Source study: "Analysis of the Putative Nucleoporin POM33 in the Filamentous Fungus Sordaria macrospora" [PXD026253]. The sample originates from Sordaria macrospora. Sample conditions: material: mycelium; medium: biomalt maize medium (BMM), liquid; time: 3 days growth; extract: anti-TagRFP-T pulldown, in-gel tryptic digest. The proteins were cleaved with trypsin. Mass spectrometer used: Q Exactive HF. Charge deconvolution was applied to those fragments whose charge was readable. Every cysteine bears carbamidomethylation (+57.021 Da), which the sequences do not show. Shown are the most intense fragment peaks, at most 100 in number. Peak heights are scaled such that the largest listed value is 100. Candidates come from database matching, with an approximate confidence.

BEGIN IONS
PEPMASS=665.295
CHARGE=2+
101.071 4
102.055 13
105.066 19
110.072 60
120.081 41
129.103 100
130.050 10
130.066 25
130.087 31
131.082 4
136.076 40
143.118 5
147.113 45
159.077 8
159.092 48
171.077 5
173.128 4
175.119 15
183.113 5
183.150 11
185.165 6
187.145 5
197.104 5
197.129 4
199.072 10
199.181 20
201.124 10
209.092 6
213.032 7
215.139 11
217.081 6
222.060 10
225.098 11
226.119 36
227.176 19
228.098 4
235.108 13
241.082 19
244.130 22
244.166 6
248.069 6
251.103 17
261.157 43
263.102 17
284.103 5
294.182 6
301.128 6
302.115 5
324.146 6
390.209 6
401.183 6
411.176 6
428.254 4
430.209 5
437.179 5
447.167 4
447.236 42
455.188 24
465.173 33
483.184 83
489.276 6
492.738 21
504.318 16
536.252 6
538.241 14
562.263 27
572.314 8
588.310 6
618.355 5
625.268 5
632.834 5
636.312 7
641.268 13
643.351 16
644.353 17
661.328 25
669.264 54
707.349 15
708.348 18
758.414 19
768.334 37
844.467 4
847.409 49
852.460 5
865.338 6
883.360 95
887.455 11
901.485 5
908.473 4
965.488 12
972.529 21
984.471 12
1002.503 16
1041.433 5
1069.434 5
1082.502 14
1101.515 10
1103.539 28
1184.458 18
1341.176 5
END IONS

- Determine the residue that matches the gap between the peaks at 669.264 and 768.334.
  The step is 99.070; valine (V) has residue mass 99.068 and matches it.

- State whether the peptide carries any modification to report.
  Yes, it has acetylation on the N-terminus.

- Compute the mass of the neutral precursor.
  1328.575 Da, where the mass equals 2 times (m/z − 1.00728).

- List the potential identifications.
  1. [Acetyl]-SESHWVDWNK (confident, 99%)

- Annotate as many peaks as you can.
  {"147.113": "y1", "261.157": "y2", "447.236": "y3", "562.263": "y4", "661.328": "y5", "847.409": "y6", "984.471": "y7", "492.738": "y7 2+", "536.252": "y8 2+", "130.050": "b1", "483.184": "b4", "669.264": "b5", "768.334": "b6", "883.360": "b7", "1069.434": "b8", "129.103": "y1-H2O", "130.087": "y1-NH3", "244.130": "y2-NH3", "430.209": "y3-NH3", "241.082": "b2-H2O", "465.173": "b4-H2O", "102.055": "a1", "455.188": "a4", "641.268": "a5", "197.104": "internal-SH-CO", "199.072": "internal-ES-H2O", "217.081": "internal-ES", "225.098": "internal-SH", "301.128": "internal-WN", "302.115": "internal-DW", "324.146": "internal-HW", "401.183": "internal-WVD", "411.176": "internal-SHW", "538.241": "internal-HWVD", "110.072": "H immonium", "159.092": "W immonium"}

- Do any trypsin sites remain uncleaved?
  Zero.

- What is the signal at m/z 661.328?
  It is y5 at m/z 661.328: the last 5 residues (VDWNK), charge 1+.

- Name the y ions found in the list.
  y1, y2, y3, y4, y5, y6, y7 and y8.